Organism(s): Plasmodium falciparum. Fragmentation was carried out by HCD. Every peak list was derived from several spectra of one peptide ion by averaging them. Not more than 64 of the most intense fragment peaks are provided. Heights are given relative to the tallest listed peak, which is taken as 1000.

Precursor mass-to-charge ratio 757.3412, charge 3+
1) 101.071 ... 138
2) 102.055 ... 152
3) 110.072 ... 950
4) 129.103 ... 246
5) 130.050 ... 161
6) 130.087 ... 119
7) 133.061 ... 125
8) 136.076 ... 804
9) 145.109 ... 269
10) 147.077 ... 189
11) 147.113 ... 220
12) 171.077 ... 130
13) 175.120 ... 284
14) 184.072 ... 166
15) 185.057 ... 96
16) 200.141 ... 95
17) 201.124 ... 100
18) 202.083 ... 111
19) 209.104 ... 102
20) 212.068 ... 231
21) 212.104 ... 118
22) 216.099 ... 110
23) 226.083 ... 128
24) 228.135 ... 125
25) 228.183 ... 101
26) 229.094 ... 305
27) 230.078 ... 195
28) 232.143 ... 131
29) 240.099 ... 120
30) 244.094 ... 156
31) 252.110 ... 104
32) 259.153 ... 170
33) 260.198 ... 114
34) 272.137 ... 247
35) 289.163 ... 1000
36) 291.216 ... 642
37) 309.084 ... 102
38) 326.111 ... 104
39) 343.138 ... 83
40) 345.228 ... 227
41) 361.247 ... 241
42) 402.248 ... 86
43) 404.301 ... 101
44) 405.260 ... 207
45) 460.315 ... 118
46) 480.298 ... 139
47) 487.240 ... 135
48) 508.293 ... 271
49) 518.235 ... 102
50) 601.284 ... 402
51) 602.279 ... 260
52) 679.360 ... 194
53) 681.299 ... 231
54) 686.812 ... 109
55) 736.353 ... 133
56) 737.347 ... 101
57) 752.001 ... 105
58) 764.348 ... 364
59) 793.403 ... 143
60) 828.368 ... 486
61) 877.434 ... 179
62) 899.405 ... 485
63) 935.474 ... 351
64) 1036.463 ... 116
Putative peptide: (itraq4)-NNNNYINENHAFYNDNR (confidence 99%)
Formula: C93[13C]3H136N31[15N]O33; Order taken from the database: N7-N9, N14-D15
Annotated peaks:
m/z 102.055: imm. E
m/z 110.072: imm. H
m/z 136.076: imm. Y
m/z 145.109: intact tag
m/z 175.120: y1
m/z 200.141: int. IN-CO
m/z 202.083: int. ND-CO
m/z 209.104: int. HA
m/z 216.099: int. NE-CO
m/z 226.083: int. NE-H2O
m/z 228.135: int. IN
m/z 229.094: int. NN
m/z 230.078: int. ND
m/z 244.094: int. NE
m/z 252.110: int. NH
m/z 259.153: b1
m/z 272.137: y2-NH3
m/z 289.163: y2
m/z 343.138: int. NNN
m/z 487.240: b3
m/z 518.235: y4
m/z 601.284: b4
m/z 602.279: b4 M+1
m/z 681.299: y5
m/z 736.353: a5
m/z 737.347: a5 M+1
m/z 764.348: b5
m/z 828.368: y6
m/z 877.434: b6
m/z 899.405: y7
m/z 1036.463: y8